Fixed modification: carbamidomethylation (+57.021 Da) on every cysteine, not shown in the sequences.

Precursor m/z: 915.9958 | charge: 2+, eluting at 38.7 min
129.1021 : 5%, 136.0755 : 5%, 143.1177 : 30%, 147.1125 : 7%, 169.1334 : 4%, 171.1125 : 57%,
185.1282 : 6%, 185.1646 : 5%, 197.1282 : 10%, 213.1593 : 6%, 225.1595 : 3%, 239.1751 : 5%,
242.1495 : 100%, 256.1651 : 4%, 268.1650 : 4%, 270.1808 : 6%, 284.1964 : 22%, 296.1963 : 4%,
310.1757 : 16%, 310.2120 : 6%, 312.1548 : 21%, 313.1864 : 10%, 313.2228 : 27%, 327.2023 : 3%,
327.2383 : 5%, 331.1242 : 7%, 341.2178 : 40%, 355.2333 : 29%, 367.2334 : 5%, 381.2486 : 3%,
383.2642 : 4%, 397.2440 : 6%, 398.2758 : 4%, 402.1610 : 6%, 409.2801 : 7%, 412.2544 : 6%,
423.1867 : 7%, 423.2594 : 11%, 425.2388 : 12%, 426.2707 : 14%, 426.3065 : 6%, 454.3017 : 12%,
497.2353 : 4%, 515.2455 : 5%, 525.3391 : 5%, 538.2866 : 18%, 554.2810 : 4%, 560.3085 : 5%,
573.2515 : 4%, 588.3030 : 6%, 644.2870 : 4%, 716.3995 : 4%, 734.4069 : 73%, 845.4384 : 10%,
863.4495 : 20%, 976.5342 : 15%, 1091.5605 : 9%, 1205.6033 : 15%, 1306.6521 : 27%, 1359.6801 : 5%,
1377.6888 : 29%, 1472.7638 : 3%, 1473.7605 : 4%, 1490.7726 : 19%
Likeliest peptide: AVAVLATNDIEPVDLYK [near certain, 99%]
Modifications: none | Calculated monoisotopic mass: 1829.9775 Da | Precursor mass error: -0.2 ppm | Explained intensity: 86% | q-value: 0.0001 | Protein: Iron-containing alcohol dehydrogenase (Cthe_2579, A3DIK0) | Residues: 105-121 | Observed mass: 1829.977 Da
Ion assignments:
147.1125: y1+
310.1757: y2+
423.2594: y3+
538.2866: y4+
734.4069: y6+
863.4495: y7+
976.5342: y8+
1091.5605: y9+
1205.6033: y10+
1306.6521: y11+
1377.6888: y12+
1490.7726: y13+
171.1125: b2+
242.1495: b3+
341.2178: b4+
454.3017: b5+
525.3391: b6+
129.1021: y1-H2O+
716.3995: y6-H2O+
845.4384: y7-H2O+
1359.6801: y12-H2O+
1472.7638: y13-H2O+
143.1177: a2+
313.2228: a4+
426.3065: a5+
169.1334: int(PV-CO)
185.1282: int(LA)
185.1646: int(VL-CO)
197.1282: int(PV)
213.1593: int(VL)
270.1808: int(VAV)
284.1964: int(AVL)
312.1548: int(PVD)
331.1242: int(TND)
355.2333: int(AVLA)
383.2642: int(VAVL)
402.1610: int(ATND)
425.2388: int(PVDL)
588.3030: int(PVDLY)
136.0755: imm. Y
1473.7605: y13-H2O+ iso1

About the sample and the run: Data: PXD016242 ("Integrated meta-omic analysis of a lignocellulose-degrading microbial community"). The sample: organism: SEM1b microbial consortium (Ruminiclostridium thermocellum, Coprothermobacter proteolyticus, Methanothermobacter thermautotrophicus and others); material: cells from culture; medium: spruce cellulose medium; time: 13 h. Proteins were cut into peptides with trypsin. Note that the data were acquired on Q Exactive with HCD fragmentation.